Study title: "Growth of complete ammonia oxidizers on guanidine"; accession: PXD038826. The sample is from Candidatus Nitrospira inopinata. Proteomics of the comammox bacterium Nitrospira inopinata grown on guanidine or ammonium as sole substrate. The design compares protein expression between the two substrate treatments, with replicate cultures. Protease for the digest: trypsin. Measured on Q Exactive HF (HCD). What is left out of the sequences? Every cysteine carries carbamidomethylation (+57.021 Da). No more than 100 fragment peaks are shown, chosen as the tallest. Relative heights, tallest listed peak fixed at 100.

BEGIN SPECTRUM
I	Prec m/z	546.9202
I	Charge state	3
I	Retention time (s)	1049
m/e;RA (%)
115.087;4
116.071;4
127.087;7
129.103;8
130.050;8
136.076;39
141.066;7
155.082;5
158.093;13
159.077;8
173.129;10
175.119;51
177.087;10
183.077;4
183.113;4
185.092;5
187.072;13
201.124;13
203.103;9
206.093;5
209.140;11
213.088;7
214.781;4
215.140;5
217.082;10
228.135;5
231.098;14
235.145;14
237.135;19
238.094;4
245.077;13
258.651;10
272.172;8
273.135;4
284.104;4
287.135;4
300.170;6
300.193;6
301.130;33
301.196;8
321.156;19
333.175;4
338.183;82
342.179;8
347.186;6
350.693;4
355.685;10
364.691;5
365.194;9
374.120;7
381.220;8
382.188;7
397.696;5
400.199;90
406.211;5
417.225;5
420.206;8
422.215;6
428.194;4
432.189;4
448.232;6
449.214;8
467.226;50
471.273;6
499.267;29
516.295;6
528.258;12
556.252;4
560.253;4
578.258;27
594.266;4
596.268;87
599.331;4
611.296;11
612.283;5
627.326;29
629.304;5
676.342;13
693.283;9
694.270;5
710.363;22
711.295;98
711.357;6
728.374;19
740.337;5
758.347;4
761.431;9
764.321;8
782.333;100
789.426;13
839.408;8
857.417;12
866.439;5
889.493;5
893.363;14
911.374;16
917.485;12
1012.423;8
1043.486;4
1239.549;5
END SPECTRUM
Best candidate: VYHVQTEADEEYR
Confidence: 99%
Modified residues: none
Mass error: +4.0 ppm
Backbone bonds with an ion: 10 of 12
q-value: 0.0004
Species: Candidatus Nitrospira
Measured neutral mass: 1637.739 Da
Residues the ladder does not order: V1-H3
Explained peaks:
  782.333 y6
  711.295 y5
  400.199 b3
  596.268 y4
  338.183 y2
  175.119 y1
  467.226 y3
  136.076 Y immonium
  301.130 int YH
  627.326 b5
  499.267 b4
  578.258 y4-18
  710.363 b6-18
  237.135 int HV
  728.374 b6
  321.156 y2-17
  911.374 y7
  231.098 int TE
  235.145 a2
  893.363 y7-18
  158.093 y1-17
  187.072 int AD
  245.077 int DE
  857.417 b7
  528.258 int YHVQ
  209.140 int HV-28
  217.082 int DE-28
  355.685 b6-18(2+)
  203.103 int TE-28
  365.194 int HVQ
  693.283 y5-18
  449.214 y3-18
  159.077 int AD-28
  839.408 b7-18
  764.321 y6-18
  1012.423 y8
  420.206 b7-18(2+)
  213.088 int TE-18
  382.188 b3-18
  374.120 int DEE
  471.273 a4
  694.270 y5-17
  364.691 b6(2+)
  1239.549 y10
  228.135 int VQ
  273.135 int YH-28
  599.331 a5
  1043.486 b9